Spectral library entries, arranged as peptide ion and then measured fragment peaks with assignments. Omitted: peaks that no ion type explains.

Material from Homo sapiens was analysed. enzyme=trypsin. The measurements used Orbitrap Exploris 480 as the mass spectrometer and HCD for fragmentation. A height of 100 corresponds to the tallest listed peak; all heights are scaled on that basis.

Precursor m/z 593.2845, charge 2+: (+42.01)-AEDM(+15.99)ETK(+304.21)
114.055 34 b(1)
225.087 4 b(2)-18
243.097 24 b(2)
305.214 23 tag ion
330.129 3 a(3)
358.124 32 b(3)
374.101 45 internal-EDM(+15.99)-18
392.112 13 internal-EDM(+15.99)
451.319 100 y(1)
534.357 8 y(2)-18
552.367 87 y(2)
663.398 23 y(3)-18
681.409 36 y(3)
764.446 5 y(4)-64
879.475 4 y(5)-64
Assignment confidence: 0.99

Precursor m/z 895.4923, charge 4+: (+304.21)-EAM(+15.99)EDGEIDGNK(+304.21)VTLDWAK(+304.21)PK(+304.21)
159.092 4 W immonium
302.098 2 internal-EDG
305.214 26 tag ion
406.262 6 a(1)
434.257 20 b(1)
451.319 14 y(1)
490.841 7 y(3)^2+
504.347 4 internal-AK(+304.21)
505.294 11 b(2)
526.360 6 y(4)^2+
530.362 5 y(2)-18
548.372 100 y(2)
588.331 4 b(3)-64
619.399 21 y(5)^2+
652.329 4 b(3)
676.913 2 y(6)^2+
690.424 7 internal-WAK(+304.21)
717.374 5 b(4)-64
757.133 7 y(12)^3+
781.369 3 b(4)
783.979 5 y(8)^2+
805.449 4 internal-DWAK(+304.21)
832.400 16 b(5)-64
833.509 2 y(9)^2+
879.492 8 parent-64^4+
879.744 9 parent-64^4+ 13C
889.424 2 b(6)-64
953.419 2 b(6)
957.470 3 b(12)^2+
980.674 8 y(3)
1018.466 7 b(7)-64
1051.710 7 y(4)
1082.466 6 b(7)
1131.547 4 b(8)-64
1135.193 3 y(12)^2+
1171.586 3 b(16)^2+
1195.554 2 b(8)
1237.791 6 y(5)
1246.576 14 b(9)-64
1310.573 5 b(9)
1352.819 4 y(6)
1417.644 2 b(11)-64
1465.908 2 y(7)
1566.961 4 y(8)
Assignment confidence: 0.99

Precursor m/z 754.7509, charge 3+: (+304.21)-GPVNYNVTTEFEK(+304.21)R
112.087 13 R-17 immonium
120.081 14 F immonium
136.076 76 Y immonium
158.092 13 y(1)-17
169.134 45 internal-PV-28
175.119 100 y(1)
197.128 13 internal-PV
250.119 8 internal-NY-28
278.113 17 internal-NY
304.214 19 y(2)^2+
305.215 48 tag ion
311.171 23 internal-PVN
334.242 7 a(1)
362.236 78 b(1)
442.269 7 y(4)^2+
530.362 23 a(3)
558.357 52 b(3)
590.394 10 y(2)-17
607.421 33 y(2)
644.406 8 a(4)
672.401 83 b(4)
719.437 8 y(3)-17
736.465 7 y(3)
807.468 9 a(5)
835.464 28 b(5)
852.943 7 y(11)^2+
866.506 8 y(4)-17
883.534 19 y(4)
949.507 29 b(6)
995.545 7 y(5)-17
1012.573 18 y(5)
1048.574 10 b(7)
1113.622 25 y(6)
1197.650 11 y(7)-17
1214.671 55 y(7)
1313.740 25 y(8)
1410.753 10 y(9)-17
1427.783 40 y(9)
1590.849 21 y(10)
1704.887 21 y(11)
1882.996 9 y(13)-18
1883.991 18 y(13)-17
Assignment confidence: 0.99

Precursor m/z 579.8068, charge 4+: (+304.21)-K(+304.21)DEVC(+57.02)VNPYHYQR
110.071 52 H immonium
112.087 6 R-17 immonium
136.076 19 Y immonium
158.092 7 y(1)-17
175.119 47 y(1)
273.134 9 internal-YH-28
286.151 5 y(2)-17
301.129 14 internal-YH
302.153 14 y(4)^2+
303.178 10 y(2)
305.214 32 tag ion
369.262 7 b(1)^2+
398.181 6 internal-PYH
426.775 39 b(2)^2+
432.211 8 y(6)^2+
466.241 28 y(3)
491.296 100 b(3)^2+
540.831 70 b(4)^2+
586.272 8 y(4)-17
603.300 57 y(4)
620.846 51 b(5)^2+
670.383 12 b(6)^2+
727.401 21 b(7)^2+
766.363 22 y(5)
846.387 8 y(6)-17
863.416 65 y(6)
977.459 15 y(7)
1076.530 5 y(8)
Assignment confidence: 0.99